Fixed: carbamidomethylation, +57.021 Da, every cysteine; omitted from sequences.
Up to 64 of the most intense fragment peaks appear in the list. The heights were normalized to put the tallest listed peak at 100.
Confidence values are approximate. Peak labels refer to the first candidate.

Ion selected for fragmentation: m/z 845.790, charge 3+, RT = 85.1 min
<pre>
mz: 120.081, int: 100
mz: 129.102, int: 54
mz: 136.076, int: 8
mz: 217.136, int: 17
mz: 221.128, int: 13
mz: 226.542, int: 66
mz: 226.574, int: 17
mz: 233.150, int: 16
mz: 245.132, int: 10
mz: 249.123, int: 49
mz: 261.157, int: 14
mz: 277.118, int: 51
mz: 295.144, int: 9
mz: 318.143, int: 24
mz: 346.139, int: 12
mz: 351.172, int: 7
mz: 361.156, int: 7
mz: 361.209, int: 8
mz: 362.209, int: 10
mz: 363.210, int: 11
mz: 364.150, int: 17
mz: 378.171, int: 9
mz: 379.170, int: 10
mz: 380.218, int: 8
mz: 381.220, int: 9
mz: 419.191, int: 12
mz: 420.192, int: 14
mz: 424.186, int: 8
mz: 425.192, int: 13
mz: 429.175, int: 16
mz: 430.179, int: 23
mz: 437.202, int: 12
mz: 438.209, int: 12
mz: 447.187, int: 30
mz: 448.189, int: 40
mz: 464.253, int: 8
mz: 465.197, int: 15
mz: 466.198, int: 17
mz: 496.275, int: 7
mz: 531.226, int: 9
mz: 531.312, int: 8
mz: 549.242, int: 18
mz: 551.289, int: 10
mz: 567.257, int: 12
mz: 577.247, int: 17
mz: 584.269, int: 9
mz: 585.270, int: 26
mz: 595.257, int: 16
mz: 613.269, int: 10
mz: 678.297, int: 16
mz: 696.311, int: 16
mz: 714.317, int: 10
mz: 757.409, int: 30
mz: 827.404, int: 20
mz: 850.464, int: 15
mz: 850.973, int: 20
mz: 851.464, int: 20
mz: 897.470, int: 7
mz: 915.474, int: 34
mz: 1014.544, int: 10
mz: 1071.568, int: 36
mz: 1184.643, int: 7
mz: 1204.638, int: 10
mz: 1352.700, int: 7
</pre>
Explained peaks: 361.209 -> y3 +VDK; 531.312 -> y5 +GI; 757.409 -> y7 +PE; 915.474 -> y9 +GT; 1014.544 -> y10 +V; 1071.568 -> y11 +G; 1184.643 -> y12 +L; 261.157 -> b2 +FI; 496.275 -> b9^2; 1204.638 -> b12 +VGG; 129.102 -> y1-18; 897.470 -> y9-18; 361.156 -> internal M(ox)VGG; 120.081 -> F immonium
Best candidate: FIKPGSTIM(ox)VGGFLGVGTPEGIVDK, probability 90%
Modified residues: oxidation on M9
Elemental formula: C116H187N27O34S
Monoisotopic mass: 2534.3454 Da
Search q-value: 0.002
Source protein: Acetate CoA-transferase subunit alpha (CBS1_00055, A0ABX5QPI7)
Position in protein: 12-36
Measured neutral mass: 2534.348 Da
Order not shown by the fragments: F1-I2, K3-M9, V10-G12, G17-T18, P19-E20, G21-I22, V23-K25

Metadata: Organism(s): Fervidobacterium changbaicum. Sample conditions: strain: CBS-1; genome: CP026721. Proteolysis was carried out with trypsin. Recorded on Orbitrap Exploris 480.